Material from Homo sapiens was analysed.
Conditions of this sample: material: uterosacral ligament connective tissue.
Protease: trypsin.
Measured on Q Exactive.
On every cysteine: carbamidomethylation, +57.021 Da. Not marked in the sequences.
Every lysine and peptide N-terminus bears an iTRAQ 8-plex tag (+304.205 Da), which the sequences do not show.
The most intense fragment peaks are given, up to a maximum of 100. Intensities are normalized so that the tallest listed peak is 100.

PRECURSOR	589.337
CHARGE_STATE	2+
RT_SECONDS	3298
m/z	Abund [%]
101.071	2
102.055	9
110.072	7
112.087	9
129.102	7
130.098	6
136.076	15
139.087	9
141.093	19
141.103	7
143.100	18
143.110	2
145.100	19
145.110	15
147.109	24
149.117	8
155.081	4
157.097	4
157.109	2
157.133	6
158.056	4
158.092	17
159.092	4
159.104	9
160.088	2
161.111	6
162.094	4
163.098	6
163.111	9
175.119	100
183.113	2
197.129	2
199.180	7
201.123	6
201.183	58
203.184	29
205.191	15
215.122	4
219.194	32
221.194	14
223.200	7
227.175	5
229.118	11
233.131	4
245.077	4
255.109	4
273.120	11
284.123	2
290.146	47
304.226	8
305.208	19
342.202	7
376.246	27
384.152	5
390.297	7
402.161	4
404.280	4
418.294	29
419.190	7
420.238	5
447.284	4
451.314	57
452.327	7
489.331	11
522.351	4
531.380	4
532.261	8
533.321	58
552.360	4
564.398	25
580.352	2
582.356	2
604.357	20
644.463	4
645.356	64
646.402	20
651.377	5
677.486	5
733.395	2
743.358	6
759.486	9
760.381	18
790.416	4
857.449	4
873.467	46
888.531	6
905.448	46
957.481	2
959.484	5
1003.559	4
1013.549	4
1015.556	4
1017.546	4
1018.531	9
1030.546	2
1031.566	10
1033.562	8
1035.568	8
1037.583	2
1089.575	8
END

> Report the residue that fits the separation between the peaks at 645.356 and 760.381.
Between the peaks lies a gap of 115.025, matching aspartate (D), for which the residue mass is 115.027.

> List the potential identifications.
LDLLEDR
Match probability: 98%
Alternatives: none

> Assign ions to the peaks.
y1 = 175.119, y5 = 645.356, b2 = 533.321, y2 = 290.146, b1 = 418.294, b3 = 646.402, y6 = 760.381, y1-NH3 = 158.092, y2-NH3 = 273.120, imm(R-NH3) = 112.087, imm(E) = 102.055, b4 = 759.486, y3 = 419.190, int. DLL = 342.202, a1 = 390.297, y6-NH3 = 743.358, b5 = 888.531, y3-NH3 = 402.161, b6 = 1003.559, y1-H2O = 157.109

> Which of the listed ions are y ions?
y1, y2, y3, y5 and y6.

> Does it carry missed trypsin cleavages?
No, none.

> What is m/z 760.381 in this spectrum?
The peak at m/z 760.381 is assigned to y6, which represents the last 6 residues (DLLEDR), charge 1+.